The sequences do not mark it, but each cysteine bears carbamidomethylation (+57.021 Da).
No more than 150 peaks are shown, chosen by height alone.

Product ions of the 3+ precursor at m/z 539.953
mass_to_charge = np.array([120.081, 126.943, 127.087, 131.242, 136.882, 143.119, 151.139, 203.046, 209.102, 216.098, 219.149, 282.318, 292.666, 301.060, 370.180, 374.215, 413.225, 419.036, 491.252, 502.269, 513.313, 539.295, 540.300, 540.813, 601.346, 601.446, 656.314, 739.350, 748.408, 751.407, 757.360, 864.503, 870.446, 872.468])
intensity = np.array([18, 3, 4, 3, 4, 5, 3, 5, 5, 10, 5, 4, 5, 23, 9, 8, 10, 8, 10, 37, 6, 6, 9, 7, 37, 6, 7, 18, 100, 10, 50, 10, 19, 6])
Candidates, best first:
* RQQENTLFVQAQR	very strong
Modifications: none | Cleavages seen: 7 of 12 | Neutral mass: 1616.837 Da | Stretches of unproven order: R1-Q3, E4-N5, A11-R13
Fragment annotation:
| m/z | ion |
|---|---|
| 120.081 | imm(F) |
| 216.098 | NT internal |
| 292.666 | y5-NH3++ |
| 370.180 | b6-H2O++ |
| 374.215 | y3 |
| 413.225 | b3 |
| 502.269 | y4 |
| 601.346 | y5 |
| 656.314 | b5 |
| 739.350 | b6-H2O |
| 748.408 | y6 |
| 757.360 | b6 |
| 870.446 | b7 |

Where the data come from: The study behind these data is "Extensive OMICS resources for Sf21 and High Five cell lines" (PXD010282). Organisms in this study: Spodoptera frugiperda and Trichoplusia ni. Recorded for this sample: strain: High Five; material: cells; extract: tryptic peptides, high pH reversed-phase prefractionated; method: MaxQuant Andromeda peak list, HCD FTMS. Digestion protease: trypsin. The peak lists were processed by MaxQuant, which moves fragments of known charge to their 1+ m/z.